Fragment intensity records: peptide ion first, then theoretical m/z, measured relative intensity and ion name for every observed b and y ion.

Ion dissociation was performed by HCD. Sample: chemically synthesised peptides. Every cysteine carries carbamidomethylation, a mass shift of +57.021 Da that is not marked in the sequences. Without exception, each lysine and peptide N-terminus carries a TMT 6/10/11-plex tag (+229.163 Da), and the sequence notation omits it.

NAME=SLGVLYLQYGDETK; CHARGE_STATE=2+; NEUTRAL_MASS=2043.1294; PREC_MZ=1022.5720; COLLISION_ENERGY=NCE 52
| 质荷比 | 相对强度 (%) | 归属 |
| --- | --- | --- |
| 317.202 | 94 | b1 |
| 376.276 | 11 | y1 |
| 430.286 | 40 | b2 |
| 477.323 | 4 | y2 |
| 487.308 | 100 | b3 |
| 586.376 | 35 | b4 |
| 606.366 | 2 | y3 |
| 699.460 | 11 | b5 |
| 862.524 | 2 | b6 |

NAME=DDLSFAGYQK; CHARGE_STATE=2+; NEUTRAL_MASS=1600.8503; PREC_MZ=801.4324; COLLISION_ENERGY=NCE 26
| 质荷比 | 相对强度 (%) | 归属 |
| --- | --- | --- |
| 345.197 | 46 | b1 |
| 376.276 | 35 | y1 |
| 460.224 | 100 | b2 |
| 504.334 | 20 | y2 |
| 573.308 | 41 | b3 |
| 660.340 | 32 | b4 |
| 667.398 | 8 | y3 |
| 724.419 | 64 | y4 |
| 795.456 | 47 | y5 |
| 807.409 | 35 | b5 |
| 878.446 | 52 | b6 |
| 935.467 | 17 | b7 |
| 942.525 | 28 | y6 |
| 1029.557 | 58 | y7 |
| 1098.531 | 23 | b8 |
| 1142.641 | 77 | y8 |
| 1226.589 | 31 | b9 |
| 1257.668 | 29 | y9 |

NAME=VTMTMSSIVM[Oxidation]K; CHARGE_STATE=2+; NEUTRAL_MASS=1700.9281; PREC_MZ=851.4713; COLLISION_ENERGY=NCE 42
| 质荷比 | 相对强度 (%) | 归属 |
| --- | --- | --- |
| 329.239 | 94 | b1 |
| 376.276 | 100 | y1 |
| 430.286 | 77 | b2 |
| 523.311 | 5 | y2 |
| 561.327 | 38 | b3 |
| 622.380 | 5 | y3 |
| 662.374 | 48 | b4 |
| 793.415 | 24 | b5 |
| 880.447 | 36 | b6 |
| 967.479 | 42 | b7 |
| 1080.563 | 13 | b8 |
| 1179.631 | 8 | b9 |

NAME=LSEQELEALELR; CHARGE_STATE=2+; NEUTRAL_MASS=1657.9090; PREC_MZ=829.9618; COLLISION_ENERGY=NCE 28
| 质荷比 | 相对强度 (%) | 归属 |
| --- | --- | --- |
| 175.119 | 38 | y1 |
| 288.203 | 100 | y2 |
| 343.254 | 59 | b1 |
| 417.246 | 7 | y3 |
| 430.286 | 11 | b2 |
| 559.329 | 25 | b3 |
| 601.367 | 40 | y5 |
| 687.387 | 9 | b4 |
| 730.409 | 5 | y6 |
| 816.430 | 32 | b5 |
| 843.493 | 19 | y7 |
| 929.514 | 11 | b6 |
| 972.536 | 6 | y8 |
| 1058.557 | 25 | b7 |
| 1100.595 | 14 | y9 |
| 1129.594 | 15 | b8 |
| 1316.669 | 26 | y11 |
| 1371.720 | 28 | b10 |
| 1484.805 | 6 | b11 |

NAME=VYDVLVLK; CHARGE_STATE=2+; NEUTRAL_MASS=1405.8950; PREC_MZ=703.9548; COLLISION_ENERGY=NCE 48
| 质荷比 | 相对强度 (%) | 归属 |
| --- | --- | --- |
| 329.239 | 44 | b1 |
| 376.276 | 35 | y1 |
| 489.360 | 24 | y2 |
| 492.302 | 11 | b2 |
| 588.428 | 10 | y3 |
| 607.329 | 100 | b3 |
| 701.512 | 5 | y4 |
| 706.397 | 30 | b4 |
| 800.581 | 3 | y5 |
| 819.481 | 16 | b5 |
| 918.550 | 3 | b6 |
| 1078.671 | 1 | y7 |

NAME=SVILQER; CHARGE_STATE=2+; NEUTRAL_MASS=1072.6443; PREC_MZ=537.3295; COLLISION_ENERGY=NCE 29
| 质荷比 | 相对强度 (%) | 归属 |
| --- | --- | --- |
| 175.119 | 100 | y1 |
| 317.202 | 17 | b1 |
| 416.271 | 23 | b2 |
| 432.220 | 3 | y3 |
| 529.355 | 67 | b3 |
| 545.304 | 12 | y4 |
| 642.439 | 60 | b4 |
| 658.388 | 18 | y5 |
| 757.457 | 21 | y6 |
| 770.497 | 45 | b5 |
| 899.540 | 75 | b6 |

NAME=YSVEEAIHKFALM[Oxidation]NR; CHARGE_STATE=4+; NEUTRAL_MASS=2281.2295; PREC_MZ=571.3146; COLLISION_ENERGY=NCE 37
| 质荷比 | 相对强度 (%) | 归属 |
| --- | --- | --- |
| 175.119 | 13 | y1 |
| 289.162 | 4 | y2 |
| 393.234 | 13 | b1 |
| 421.239 | 29 | y8^3 |
| 436.197 | 4 | y3 |
| 458.934 | 5 | y9^3 |
| 480.266 | 41 | b2 |
| 482.613 | 5 | y10^3 |
| 505.957 | 34 | b9^3 |
| 525.627 | 3 | y11^3 |
| 549.281 | 11 | y4 |
| 554.980 | 13 | b10^3 |
| 562.826 | 53 | y7^2 |
| 578.659 | 17 | b11^3 |
| 579.334 | 63 | b3 |
| 579.803 | 16 | b8^2 |
| 620.318 | 13 | y5 |
| 630.675 | 1 | y14^3 |
| 631.355 | 82 | y8^2 |
| 665.366 | 1 | b13^3 |
| 687.898 | 20 | y9^2 |
| 703.380 | 49 | b14^3 |
| 708.377 | 76 | b4 |
| 723.416 | 14 | y10^2 |
| 758.432 | 3 | b9^2 |
| 767.387 | 28 | y6 |
| 787.937 | 9 | y11^2 |
| 837.419 | 89 | b5 |
| 852.459 | 4 | y12^2 |
| 908.456 | 100 | b6 |
| 945.509 | 3 | y14^2 |
| 1021.540 | 38 | b7 |

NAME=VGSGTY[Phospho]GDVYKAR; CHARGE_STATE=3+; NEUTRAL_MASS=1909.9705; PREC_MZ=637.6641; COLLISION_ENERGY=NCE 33
| 质荷比 | 相对强度 (%) | 归属 |
| --- | --- | --- |
| 175.119 | 13 | y1 |
| 246.156 | 5 | y2 |
| 302.211 | 4 | y3^2 |
| 329.239 | 12 | b1 |
| 383.742 | 10 | y4^2 |
| 386.260 | 4 | b2 |
| 433.276 | 100 | y5^2 |
| 473.292 | 7 | b3 |
| 490.790 | 3 | y6^2 |
| 519.301 | 2 | y7^2 |
| 530.314 | 2 | b4 |
| 640.816 | 2 | y8^2 |
| 691.339 | 1 | y9^2 |
| 719.850 | 5 | y10^2 |
| 763.366 | 4 | y11^2 |
| 766.477 | 2 | y4 |
| 791.877 | 18 | y12^2 |
| 833.418 | 6 | b11^2 |
| 865.546 | 1 | y5 |
| 868.937 | 10 | b12^2 |
| 931.412 | 2 | b7 |
| 1046.439 | 15 | b8 |
| 1145.508 | 2 | b9 |